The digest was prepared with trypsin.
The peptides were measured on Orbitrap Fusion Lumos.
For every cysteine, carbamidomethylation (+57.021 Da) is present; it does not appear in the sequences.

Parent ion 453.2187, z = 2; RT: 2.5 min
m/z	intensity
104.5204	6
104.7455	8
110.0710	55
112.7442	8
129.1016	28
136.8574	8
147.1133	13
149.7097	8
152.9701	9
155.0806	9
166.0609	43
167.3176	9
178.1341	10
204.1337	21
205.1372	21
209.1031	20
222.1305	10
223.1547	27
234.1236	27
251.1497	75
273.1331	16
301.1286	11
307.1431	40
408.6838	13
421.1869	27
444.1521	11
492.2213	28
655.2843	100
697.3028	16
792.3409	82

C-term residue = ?
It is lysine (K).

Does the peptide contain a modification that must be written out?
None to report.

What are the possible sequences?
LHYANCK (prob. 99%)

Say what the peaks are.
Imm-H 110.0710 | y(1)-H2O+ 129.1016 | y(1)+ 147.1133 | a(2)+ 223.1547 | b(4)-H2O++ 234.1236 | b(2)+ 251.1497 | int HY-CO 273.1331 | int HY 301.1286 | y(2)+ 307.1431 | y(3)+ 421.1869 | y(4)+ 492.2213 | y(5)+ 655.2843 | y(6)+ 792.3409

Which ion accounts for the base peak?
Ion y(5)+ is the peak at m/z 655.2843: the last 5 residues (YANCK), charge 1+.

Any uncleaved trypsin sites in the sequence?
Zero missed sites.

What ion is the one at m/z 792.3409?
At m/z 792.3409 the ion is y(6)+, which denotes the last 6 residues (HYANCK), charge 1+.